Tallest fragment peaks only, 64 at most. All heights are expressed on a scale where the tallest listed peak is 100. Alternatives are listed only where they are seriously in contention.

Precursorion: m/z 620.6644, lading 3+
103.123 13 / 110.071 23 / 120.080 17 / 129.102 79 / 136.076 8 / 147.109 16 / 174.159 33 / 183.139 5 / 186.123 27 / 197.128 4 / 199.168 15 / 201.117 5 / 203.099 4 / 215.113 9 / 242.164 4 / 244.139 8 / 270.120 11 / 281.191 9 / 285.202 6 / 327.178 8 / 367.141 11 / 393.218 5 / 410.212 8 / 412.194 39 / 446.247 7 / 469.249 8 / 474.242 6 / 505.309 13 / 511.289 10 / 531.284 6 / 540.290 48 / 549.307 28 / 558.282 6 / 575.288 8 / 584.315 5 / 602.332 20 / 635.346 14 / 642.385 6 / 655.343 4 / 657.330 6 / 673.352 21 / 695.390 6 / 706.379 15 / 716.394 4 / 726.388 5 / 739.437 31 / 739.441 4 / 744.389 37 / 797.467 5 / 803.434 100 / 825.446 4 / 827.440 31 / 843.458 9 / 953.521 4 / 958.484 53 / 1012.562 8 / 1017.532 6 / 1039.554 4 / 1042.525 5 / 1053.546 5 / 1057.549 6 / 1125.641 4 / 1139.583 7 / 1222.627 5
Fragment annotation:
393.218 → y3
635.346 → y5
706.379 → y6
803.434 → y7
1017.532 → y9
531.284 → b5
673.352 → b7
744.389 → b8
843.458 → b9
958.484 → b10
1057.549 → b11
129.102 → y1-H2O
642.385 → y6-CH4SO
739.437 → y7-CH4SO
655.343 → b7-H2O
825.446 → b9-H2O
1039.554 → b11-H2O
716.394 → a8
657.330 → internal PALEM(+15.99)V
Leading candidate: KATETAAAVDVPALEM(+15.99)VK
Conf.: 99%
Modifications: oxidation on M16
Intensity explained: 43%
Cleavages seen: 9 of 17
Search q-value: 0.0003
Residues whose order the peaks leave open: K1-T5, L14-E15, M16-K18

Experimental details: Proteins were proteolysed with trypsin.